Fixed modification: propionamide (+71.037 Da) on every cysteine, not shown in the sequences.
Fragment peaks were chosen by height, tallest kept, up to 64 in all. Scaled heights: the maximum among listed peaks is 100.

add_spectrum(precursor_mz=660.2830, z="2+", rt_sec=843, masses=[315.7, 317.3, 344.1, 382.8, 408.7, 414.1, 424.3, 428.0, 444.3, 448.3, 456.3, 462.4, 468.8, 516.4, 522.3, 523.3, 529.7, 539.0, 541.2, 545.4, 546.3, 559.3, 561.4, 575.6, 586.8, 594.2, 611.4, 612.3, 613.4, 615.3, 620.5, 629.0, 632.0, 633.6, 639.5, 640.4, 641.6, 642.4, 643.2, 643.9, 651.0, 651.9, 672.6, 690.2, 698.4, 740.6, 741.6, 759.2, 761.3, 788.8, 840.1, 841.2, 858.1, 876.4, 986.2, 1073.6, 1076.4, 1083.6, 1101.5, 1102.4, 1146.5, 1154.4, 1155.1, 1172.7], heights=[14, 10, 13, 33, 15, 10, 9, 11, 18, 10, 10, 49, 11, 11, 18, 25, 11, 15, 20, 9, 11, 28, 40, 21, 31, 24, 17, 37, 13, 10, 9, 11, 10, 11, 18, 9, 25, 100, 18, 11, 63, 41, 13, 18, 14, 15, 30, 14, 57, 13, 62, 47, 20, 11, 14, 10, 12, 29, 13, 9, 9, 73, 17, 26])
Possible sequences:
#1 ENAEDAEVKDAE [99%]
PTMs: none
Formula: C52H82N14O26
Monoisotopic mass: 1318.5525 Da
Intensity explained: 33%
Cleavages seen: 7 of 11
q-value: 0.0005
From protein: Aspartyl beta-hydroxylase (CPZ25_014835, A0A4P9CAE0)
Residues: 104-115
Taxon: Eubacterium maltosivorans
Measured neutral mass: 1318.551 Da
Residues the ladder does not order: E1-N2, A3-E4, A6-E7, K9-D10
Assigned peaks:
| m/z | ion |
|---|---|
| 444.3 | b4 |
| 462.4 | y4 |
| 539.0 | y10++ |
| 541.2 | b5-H2O |
| 559.3 | b5 |
| 561.4 | y5 |
| 586.8 | b11++ or y11-H2O++ |
| 612.3 | b6-H2O |
| 613.4 | b6-H2O isotope |
| 651.0 | precursor-H2O++ |
| 761.3 | y7 |
| 876.4 | y8 |
| 1083.6 | b10-H2O |
| 1101.5 | b10 |
| 1102.4 | b10 isotope |
| 1172.7 | b11 |

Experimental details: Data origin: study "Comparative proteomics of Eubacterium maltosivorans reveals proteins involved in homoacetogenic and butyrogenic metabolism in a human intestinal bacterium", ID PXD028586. The sample was sourced from Eubacterium maltosivorans. Experimental condition: material: cells; time: late exponential phase. Protease: trypsin. Peptides were fragmented with CID and the spectra were recorded on LTQ Orbitrap. MS2 resolution: low (0.5 m/z tolerance).